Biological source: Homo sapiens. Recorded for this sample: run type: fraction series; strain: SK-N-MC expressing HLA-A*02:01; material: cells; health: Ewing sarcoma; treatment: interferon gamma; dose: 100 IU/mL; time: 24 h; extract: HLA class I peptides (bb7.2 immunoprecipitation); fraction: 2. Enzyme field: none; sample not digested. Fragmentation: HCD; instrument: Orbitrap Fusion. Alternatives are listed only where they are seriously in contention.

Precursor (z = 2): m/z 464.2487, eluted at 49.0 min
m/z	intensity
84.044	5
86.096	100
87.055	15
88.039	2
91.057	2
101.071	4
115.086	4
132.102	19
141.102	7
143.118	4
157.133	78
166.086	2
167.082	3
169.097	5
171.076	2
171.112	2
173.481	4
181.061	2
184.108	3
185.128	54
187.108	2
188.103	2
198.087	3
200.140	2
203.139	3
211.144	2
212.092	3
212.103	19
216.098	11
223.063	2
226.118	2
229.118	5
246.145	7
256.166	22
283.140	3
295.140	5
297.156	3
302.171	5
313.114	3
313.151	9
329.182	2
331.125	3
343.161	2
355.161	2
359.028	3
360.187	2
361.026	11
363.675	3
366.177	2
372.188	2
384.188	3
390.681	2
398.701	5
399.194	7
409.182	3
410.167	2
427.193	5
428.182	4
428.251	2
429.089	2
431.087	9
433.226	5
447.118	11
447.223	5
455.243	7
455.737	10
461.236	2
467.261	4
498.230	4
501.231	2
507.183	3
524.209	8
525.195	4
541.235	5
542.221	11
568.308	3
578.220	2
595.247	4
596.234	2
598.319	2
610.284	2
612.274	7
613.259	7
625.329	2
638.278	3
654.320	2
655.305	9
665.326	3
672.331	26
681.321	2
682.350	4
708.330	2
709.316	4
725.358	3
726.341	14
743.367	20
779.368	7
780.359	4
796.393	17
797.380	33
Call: AIAPNTNNL
Chance of being right: 99%
PTMs: none
Theoretical neutral mass: 926.4821 Da
Error: +0.8 ppm
Explained intensity: 65%
Source protein: U3 small nucleolar RNA-associated protein 4 homolog (UTP4, Q969X6)
Neutral mass: 926.483 Da
Labelled peaks: 132.102: y(1), 246.145: y(2), 360.187: y(3), 461.236: y(4), 672.331: y(6), 743.367: y(7), 185.128: b(2), 256.166: b(3), 467.261: b(5), 568.308: b(6), 682.350: b(7), 796.393: b(8), 229.118: y(2)-NH3, 343.161: y(3)-NH3, 654.320: y(6)-H2O, 655.305: y(6)-NH3, 725.358: y(7)-H2O, 726.341: y(7)-NH3, 665.326: b(7)-NH3, 779.368: b(8)-NH3, 157.133: a(2), 455.243: precursor-H2O++, 455.737: precursor-NH3++, 141.102: int. AP-CO, 169.097: int. AP, 184.108: int. PN-CO, 212.103: int. PN, 283.140: int. APN, 295.140: int. PNT-H2O, 313.151: int. PNT, 384.188: int. APNT, 427.193: int. PNTN, 541.235: int. PNTNN, 86.096: Imm-L/I, 87.055: Imm-N
Further peaks fit a co-eluting peptide: SQIPAQPSV, charge 2, m/z 463.75; its peaks: 216.098: b(2), 302.171: y(3), 329.182: b(3), 598.319: y(6), 625.329: b(6)